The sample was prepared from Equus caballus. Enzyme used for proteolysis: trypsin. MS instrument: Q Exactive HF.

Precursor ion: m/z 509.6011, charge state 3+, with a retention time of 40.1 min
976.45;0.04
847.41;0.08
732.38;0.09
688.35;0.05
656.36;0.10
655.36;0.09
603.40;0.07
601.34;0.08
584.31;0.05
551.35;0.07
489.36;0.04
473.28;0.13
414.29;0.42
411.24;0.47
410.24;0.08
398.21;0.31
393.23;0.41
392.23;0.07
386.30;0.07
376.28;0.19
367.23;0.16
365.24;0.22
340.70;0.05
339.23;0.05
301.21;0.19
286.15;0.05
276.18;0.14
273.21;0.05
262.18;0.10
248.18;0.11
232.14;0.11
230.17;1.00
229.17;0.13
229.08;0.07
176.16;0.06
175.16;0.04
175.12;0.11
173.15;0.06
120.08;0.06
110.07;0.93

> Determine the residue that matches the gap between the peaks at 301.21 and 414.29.
Between the peaks lies a gap of 113.08, matching leucine or isoleucine (L/I), for which the residue mass is 113.08.

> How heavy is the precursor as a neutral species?
1525.781 Da, which is the difference m/z − 1.00728 multiplied by 3.

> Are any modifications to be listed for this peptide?
Yes. On the peptide: a TMT 6/10/11-plex tag on the N-terminus.

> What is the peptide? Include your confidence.
1. (+229.16)-ALHEDMQGLQR (confident, 99%)

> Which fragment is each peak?
H immonium = 110.07, y1 = 175.12, tag ion = 230.17, a1 = 273.21, b3^2 = 276.18, y2-NH3 = 286.15, b1 = 301.21, b4^2 = 340.70, a2 = 386.30, b5^2 = 398.21, b2 = 414.29, y4 = 473.28, b3 = 551.35, y5-NH3 = 584.31, y5 = 601.34, y6 = 732.38, y7 = 847.41, y8 = 976.45